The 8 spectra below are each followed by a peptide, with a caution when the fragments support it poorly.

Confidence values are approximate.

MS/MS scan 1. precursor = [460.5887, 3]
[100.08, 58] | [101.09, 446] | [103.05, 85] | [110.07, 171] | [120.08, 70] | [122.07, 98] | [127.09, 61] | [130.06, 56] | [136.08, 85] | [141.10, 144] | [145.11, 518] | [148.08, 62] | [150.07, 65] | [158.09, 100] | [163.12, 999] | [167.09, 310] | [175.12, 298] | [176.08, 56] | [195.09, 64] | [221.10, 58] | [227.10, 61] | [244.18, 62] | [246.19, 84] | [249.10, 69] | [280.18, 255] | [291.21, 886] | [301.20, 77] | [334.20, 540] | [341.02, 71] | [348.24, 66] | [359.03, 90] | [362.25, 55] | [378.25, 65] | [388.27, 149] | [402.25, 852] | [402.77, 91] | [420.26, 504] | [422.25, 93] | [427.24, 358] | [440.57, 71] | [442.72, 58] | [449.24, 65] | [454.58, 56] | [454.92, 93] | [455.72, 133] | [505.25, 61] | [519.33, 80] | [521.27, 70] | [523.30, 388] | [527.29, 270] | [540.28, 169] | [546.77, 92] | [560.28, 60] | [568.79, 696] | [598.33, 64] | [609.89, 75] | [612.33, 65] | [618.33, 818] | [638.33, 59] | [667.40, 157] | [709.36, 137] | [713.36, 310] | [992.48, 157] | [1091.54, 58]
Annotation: none
Top candidate: unassigned

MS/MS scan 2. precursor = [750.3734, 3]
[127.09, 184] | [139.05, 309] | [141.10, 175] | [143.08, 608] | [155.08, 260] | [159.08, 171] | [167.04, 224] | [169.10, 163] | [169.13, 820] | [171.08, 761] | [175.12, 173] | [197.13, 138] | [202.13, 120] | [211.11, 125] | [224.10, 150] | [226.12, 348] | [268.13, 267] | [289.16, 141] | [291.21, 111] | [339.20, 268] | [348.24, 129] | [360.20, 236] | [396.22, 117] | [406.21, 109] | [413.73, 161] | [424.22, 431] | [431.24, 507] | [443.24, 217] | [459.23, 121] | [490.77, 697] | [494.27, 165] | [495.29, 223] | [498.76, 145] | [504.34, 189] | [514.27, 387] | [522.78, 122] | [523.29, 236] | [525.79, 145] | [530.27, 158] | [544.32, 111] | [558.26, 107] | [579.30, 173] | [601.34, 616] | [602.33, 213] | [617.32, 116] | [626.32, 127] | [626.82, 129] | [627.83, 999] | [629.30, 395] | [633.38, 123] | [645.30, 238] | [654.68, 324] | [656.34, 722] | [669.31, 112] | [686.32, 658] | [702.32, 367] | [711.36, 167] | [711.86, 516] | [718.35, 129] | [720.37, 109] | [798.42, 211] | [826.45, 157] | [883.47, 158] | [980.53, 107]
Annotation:
175.12 y(1)
360.20 y(3)
431.24 y(4)
544.32 y(5)
601.34 y(6)
826.45 y(8)
413.73 y(8)++
883.47 y(9)
980.53 y(10)
490.77 y(10)++
626.32 y(13)++
202.13 b(1)
289.16 b(2)
459.23 b(4)
530.27 b(5)
645.30 b(6)
702.32 b(7)
617.32 y(13)-H2O++
226.12 internal GPA
396.22 internal PQGI
626.82 y(13)++ 13C
Top candidate: (+144.10)-GSP(+15.99)GADGPAGAP(+15.99)GTPGPQGIAGQR
Reliability: toss-up, 50%
Close rivals: (+144.10)-GSPGADGP(+15.99)AGAP(+15.99)GTPGPQGIAGQR (long shot, 15%)
The doubt is over which residue is modified.

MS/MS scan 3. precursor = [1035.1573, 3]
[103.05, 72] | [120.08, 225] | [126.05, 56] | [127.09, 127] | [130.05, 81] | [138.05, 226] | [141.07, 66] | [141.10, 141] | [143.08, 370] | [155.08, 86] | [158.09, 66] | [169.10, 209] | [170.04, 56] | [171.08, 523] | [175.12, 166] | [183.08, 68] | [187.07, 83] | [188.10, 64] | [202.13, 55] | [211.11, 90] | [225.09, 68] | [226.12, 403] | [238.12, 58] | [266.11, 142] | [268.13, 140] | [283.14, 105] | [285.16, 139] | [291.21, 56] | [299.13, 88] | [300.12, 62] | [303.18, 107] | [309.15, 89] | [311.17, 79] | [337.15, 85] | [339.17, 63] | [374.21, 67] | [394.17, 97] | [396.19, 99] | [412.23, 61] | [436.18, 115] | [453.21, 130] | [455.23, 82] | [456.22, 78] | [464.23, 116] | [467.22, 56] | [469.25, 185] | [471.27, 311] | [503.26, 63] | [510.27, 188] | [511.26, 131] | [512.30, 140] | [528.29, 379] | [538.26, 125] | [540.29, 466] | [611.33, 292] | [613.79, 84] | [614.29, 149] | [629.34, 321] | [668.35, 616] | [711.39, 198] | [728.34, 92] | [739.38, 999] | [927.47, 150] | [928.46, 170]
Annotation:
175.12 y(1)
303.18 y(3)
374.21 y(4)
471.27 y(5)
528.29 y(6)
629.34 y(7)
927.47 y(10)
464.23 y(10)++
613.79 y(13)++
202.13 b(1)
412.23 b(3)
469.25 b(4)
540.29 b(5)
611.33 b(6)
668.35 b(7)
739.38 b(8)
158.09 y(1)-NH3
511.26 y(6)-NH3
455.23 y(10)-H2O++
512.30 a(5)
711.39 a(8)
127.09 internal GP-CO
141.10 internal PA-CO
143.08 internal AA
155.08 internal GP
169.10 internal PA
171.08 internal P(+15.99)G
187.07 internal GE
211.11 internal PP(+15.99)
226.12 internal PQ
268.13 internal PP(+15.99)G
283.14 internal GPQ
299.13 internal P(+15.99)GQ
300.12 internal GEP(+15.99)
339.17 internal PP(+15.99)GA
396.19 internal P(+15.99)GPQ
453.21 internal P(+15.99)GPQG
467.22 internal PP(+15.99)GAAG
120.08 immonium F
928.46 y(10) 13C
Top candidate: (+144.10)-GPP(+15.99)GAAGAP(+15.99)GPQGFQGPAGEP(+15.99)GEP(+15.99)GQTGPAGAR
Reliability: long shot, 35%

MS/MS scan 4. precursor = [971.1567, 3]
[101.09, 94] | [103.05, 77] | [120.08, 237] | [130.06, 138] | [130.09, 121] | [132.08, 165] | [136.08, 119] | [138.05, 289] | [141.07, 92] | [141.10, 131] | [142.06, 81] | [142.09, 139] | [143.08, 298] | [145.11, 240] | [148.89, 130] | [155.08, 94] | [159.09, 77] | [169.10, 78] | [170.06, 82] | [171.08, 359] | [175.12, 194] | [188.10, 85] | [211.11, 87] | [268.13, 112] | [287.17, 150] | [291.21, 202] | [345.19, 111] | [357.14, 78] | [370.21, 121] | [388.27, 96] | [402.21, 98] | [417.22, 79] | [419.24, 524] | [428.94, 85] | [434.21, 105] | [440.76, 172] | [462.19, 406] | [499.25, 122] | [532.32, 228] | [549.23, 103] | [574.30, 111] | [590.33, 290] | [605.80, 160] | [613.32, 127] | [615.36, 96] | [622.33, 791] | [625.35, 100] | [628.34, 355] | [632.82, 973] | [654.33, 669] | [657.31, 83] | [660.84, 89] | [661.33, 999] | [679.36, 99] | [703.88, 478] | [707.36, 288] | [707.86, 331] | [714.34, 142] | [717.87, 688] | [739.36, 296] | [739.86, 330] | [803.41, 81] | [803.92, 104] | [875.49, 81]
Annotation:
175.12 y(1)
419.24 y(3)
532.32 y(4)
679.36 y(5)
605.80 y(10)++
654.33 y(11)++
739.36 y(13)++
625.35 b(5)
632.82 b(12)++
661.33 b(13)++
717.87 b(14)++
402.21 y(3)-NH3
615.36 y(5)-CH4SO
622.33 y(11)-CH4SO++
707.36 y(13)-CH4SO++
268.13 internal PP(+15.99)G
357.14 internal P(+15.99)GAD
120.08 immonium F
145.11 intact tag
707.86 y(13)-CH4SO++ 13C
739.86 y(13)++ 13C
Top candidate: (+144.10)-GPP(+15.99)GRP(+15.99)GLP(+15.99)GADGLP(+15.99)GPP(+15.99)GTM(+15.99)LM(+15.99)LPFR
Reliability: long shot, 30%

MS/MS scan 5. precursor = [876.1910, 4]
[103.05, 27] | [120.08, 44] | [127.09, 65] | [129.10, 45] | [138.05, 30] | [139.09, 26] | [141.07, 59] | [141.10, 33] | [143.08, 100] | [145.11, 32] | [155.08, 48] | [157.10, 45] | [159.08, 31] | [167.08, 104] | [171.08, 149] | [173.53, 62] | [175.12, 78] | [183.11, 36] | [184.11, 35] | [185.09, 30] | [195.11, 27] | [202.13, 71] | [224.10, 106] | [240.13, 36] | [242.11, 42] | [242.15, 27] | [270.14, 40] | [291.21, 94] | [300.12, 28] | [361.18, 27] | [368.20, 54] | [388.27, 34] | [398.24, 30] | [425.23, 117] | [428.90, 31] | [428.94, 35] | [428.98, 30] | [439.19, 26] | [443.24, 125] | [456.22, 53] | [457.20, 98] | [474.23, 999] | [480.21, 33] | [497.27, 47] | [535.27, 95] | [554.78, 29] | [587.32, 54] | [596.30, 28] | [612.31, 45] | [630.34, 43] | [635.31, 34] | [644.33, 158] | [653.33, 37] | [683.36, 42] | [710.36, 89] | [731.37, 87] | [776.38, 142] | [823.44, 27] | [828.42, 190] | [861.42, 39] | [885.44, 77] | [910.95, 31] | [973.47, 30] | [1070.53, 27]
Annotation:
175.12 y(1)
361.18 y(3)
474.23 y(4)
587.32 y(5)
644.33 y(6)
731.37 y(7)
828.42 y(8)
885.44 y(9)
535.27 y(11)++
202.13 b(1)
443.24 b(4)
653.33 b(6)
710.36 b(7)
683.36 b(12)++
776.38 b(14)++
861.42 b(16)++
910.95 b(17)++
456.22 y(4)-H2O
457.20 y(4)-NH3
554.78 y(12)-H2O++
368.20 b(3)-H2O
425.23 b(4)-H2O
127.09 internal GP-CO
129.10 internal GV-CO
141.07 internal GT-H2O
143.08 internal P(+15.99)G-CO
155.08 internal GP
157.10 internal GV
159.08 internal GT
167.08 internal PS-H2O
171.08 internal P(+15.99)G
185.09 internal PS
224.10 internal PSG-H2O
242.11 internal PSG
270.14 internal P(+15.99)GV
300.12 internal GEP(+15.99)
480.21 internal PP(+15.99)GPD
497.27 internal P(+15.99)GVVGA
145.11 intact tag
Top candidate: (+144.10)-GPSGPP(+15.99)GPDGNK(+144.10)GEP(+15.99)GVVGAVGTAGPSGPSGLP(+15.99)GER
Reliability: long shot, 35%

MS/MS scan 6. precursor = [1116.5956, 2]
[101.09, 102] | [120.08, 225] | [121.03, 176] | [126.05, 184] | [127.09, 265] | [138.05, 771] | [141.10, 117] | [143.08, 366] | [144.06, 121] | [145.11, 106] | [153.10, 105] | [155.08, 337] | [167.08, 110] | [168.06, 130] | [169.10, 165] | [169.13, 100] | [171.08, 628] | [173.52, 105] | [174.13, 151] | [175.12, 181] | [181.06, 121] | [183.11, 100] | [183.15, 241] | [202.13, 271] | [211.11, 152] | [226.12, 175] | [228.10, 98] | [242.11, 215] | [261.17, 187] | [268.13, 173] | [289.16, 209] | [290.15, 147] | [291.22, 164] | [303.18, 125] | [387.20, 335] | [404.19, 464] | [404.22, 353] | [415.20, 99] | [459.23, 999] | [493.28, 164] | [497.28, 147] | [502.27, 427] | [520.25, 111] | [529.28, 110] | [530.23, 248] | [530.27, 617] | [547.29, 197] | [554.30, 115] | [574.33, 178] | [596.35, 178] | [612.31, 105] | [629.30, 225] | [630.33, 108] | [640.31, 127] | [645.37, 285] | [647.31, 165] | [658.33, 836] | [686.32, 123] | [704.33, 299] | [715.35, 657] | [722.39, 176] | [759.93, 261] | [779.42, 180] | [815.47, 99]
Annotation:
175.12 y(1)
303.18 y(3)
404.22 y(4)
574.33 y(6)
645.37 y(7)
815.47 y(9)
202.13 b(1)
289.16 b(2)
459.23 b(4)
530.27 b(5)
658.33 b(6)
715.35 b(7)
387.20 y(4)-NH3
779.42 y(18)-NH3++
640.31 b(6)-H2O
174.13 a(1)
261.17 a(2)
502.27 a(5)
630.33 a(6)
226.12 internal PGA
242.11 internal P(+15.99)GA
268.13 internal P(+15.99)GP
145.11 intact tag
Top candidate: (+144.10)-GSP(+15.99)GAQGPPGAP(+15.99)GPLGIAGITGAR
Reliability: long shot, 35%
Close rivals: (+144.10)-GSP(+15.99)GAQGPP(+15.99)GAPGPLGIAGITGAR (long shot, 35%)
The doubt is over which residue is modified.

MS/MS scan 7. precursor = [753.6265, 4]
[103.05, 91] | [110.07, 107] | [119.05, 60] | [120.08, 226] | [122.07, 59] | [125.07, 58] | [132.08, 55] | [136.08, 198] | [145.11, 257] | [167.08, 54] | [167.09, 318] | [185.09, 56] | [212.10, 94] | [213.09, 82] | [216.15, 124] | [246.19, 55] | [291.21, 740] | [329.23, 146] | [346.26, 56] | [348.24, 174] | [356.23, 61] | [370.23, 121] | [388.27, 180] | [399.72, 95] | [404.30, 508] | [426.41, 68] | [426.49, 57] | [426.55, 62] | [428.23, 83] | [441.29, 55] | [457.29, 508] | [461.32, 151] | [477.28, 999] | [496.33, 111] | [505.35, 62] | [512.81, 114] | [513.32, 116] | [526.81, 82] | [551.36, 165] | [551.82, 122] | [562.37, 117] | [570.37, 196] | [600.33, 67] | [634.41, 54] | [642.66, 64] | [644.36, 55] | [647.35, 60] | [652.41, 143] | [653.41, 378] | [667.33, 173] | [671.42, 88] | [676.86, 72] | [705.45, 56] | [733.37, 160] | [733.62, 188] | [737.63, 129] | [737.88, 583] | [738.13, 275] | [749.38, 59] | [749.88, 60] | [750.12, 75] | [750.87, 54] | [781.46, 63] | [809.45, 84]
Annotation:
291.21 y(1)
404.30 y(2)
551.36 y(3)
652.41 y(4)
781.46 y(5)
667.33 y(9)++
370.23 b(5)++
477.28 b(7)++
526.81 b(8)++
600.33 b(9)++
634.41 y(4)-H2O
496.33 b(3)-NH3
737.63 precursor-CH4SO++++
749.38 precursor-NH3++++
110.07 immonium H
120.08 immonium F
145.11 intact tag
Top candidate: (+144.10)-LVRPEVDVM(+15.99)C(+57.02)TAFH(+57.02)DNEETFLK(+144.10)
Reliability: long shot, 25%
Close rivals: (+144.10)-LVRPEVDVM(+15.99)C(+57.02)TAFHDNE(+57.02)ETFLK(+144.10) (long shot, 5%)
The doubt is over which residue is modified.

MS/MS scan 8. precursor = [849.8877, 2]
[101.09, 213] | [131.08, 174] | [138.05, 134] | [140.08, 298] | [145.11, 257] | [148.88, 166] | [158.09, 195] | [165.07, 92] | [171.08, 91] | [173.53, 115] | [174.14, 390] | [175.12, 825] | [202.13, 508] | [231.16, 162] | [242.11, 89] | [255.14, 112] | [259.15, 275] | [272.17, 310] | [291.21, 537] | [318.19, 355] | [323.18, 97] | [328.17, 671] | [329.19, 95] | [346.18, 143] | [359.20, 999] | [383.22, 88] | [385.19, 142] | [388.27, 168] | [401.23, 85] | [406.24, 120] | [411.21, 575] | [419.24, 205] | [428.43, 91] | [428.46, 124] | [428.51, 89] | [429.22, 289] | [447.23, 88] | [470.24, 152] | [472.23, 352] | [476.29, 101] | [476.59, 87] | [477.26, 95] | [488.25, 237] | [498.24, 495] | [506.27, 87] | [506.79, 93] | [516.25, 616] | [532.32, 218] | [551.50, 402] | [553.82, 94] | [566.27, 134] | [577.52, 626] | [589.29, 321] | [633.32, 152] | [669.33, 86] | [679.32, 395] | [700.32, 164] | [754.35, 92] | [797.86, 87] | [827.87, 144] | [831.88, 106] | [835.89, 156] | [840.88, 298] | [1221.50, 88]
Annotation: none
Top candidate: no peptide assigned

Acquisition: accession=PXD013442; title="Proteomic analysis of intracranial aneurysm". The sample originates from Homo sapiens. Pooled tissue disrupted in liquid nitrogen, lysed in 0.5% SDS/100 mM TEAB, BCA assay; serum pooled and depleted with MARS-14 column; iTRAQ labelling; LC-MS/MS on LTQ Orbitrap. Sample details: material: brain vessel tissue; groups in itraq mix: control and three intracranial aneurysm subgroups (pooled). Proteolysis: trypsin. How were the spectra acquired? On LTQ Orbitrap, using HCD.